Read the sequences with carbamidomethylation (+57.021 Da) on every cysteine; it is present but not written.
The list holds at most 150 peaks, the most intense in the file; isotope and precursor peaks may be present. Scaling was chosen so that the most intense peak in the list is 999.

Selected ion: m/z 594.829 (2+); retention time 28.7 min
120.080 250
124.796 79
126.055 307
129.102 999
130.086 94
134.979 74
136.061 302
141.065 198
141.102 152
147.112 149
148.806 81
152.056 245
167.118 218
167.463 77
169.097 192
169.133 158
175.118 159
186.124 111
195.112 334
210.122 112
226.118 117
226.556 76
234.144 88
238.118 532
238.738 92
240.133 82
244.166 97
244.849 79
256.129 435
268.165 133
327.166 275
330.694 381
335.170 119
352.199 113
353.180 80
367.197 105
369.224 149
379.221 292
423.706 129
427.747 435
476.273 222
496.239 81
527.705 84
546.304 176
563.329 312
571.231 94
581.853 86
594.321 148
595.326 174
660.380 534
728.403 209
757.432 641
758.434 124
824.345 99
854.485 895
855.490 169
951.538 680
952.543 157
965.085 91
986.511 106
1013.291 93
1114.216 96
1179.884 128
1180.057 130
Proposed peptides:
- [Delta:H(2)C(2)]-GGPPPPPPPPPR | 90%
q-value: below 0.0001; Source protein: Protein ENL (MLLT1, Q03111); Location: 270-281; Species: Homo sapiens; Order not fixed by the main ion series: G1-G2
Ions assigned: 141.07 = b2, 167.12 = int PP-CO, 175.12 = y1, 195.11 = int PP, 210.12 = a3, 238.12 = b3, 330.69 = y6^2, 335.17 = b4, 352.20 = y3-NH3, 369.22 = y3, 379.22 = y7^2, 427.75 = y8^2, 476.27 = y9^2, 546.30 = y5-NH3, 563.33 = y5, 660.38 = y6, 757.43 = y7, 758.43 = y7 iso1, 854.49 = y8, 855.49 = y8 iso1, 951.54 = y9, 952.54 = y9 iso1

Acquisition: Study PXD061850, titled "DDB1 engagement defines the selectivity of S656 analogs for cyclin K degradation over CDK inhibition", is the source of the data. Organism(s): Homo sapiens. The sample: strain: OCI-AML5; material: cells. Digestion enzyme: trypsin. Mass spectrometer Q Exactive HF, fragmentation HCD.